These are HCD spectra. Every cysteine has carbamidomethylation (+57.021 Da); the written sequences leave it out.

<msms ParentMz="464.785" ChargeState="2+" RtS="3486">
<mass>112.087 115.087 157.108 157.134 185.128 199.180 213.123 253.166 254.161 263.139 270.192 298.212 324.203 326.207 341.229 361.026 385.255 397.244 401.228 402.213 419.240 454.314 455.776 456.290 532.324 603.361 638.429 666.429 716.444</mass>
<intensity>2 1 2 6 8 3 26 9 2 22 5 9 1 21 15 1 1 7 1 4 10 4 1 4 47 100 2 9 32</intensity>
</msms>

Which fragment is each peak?
- 263.139: y2
- 419.240: y3
- 532.324: y4
- 603.361: y5
- 716.444: y6
- 213.123: b2
- 326.207: b3
- 397.244: b4
- 666.429: b6
- 401.228: y3-H2O
- 402.213: y3-NH3
- 185.128: a2
- 298.212: a3
- 455.776: precursor-H2O²⁺
- 254.161: int(RP)
- 270.192: int(LR)
- 341.229: int(ALR)
- 454.314: int(LALR)
- 112.087: immonium R-NH3

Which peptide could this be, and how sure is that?
(ac)-GLLALRPF
Confidence: confident, 99%
Other possibilities: none

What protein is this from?
Phosphoethanolamine/phosphocholine phosphatase (PHOSPHO1, Q8TCT1), residues 156 to 163.

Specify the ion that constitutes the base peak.
The signal at m/z 603.361 corresponds to y5, namely the last 5 residues (ALRPF), charge 1+.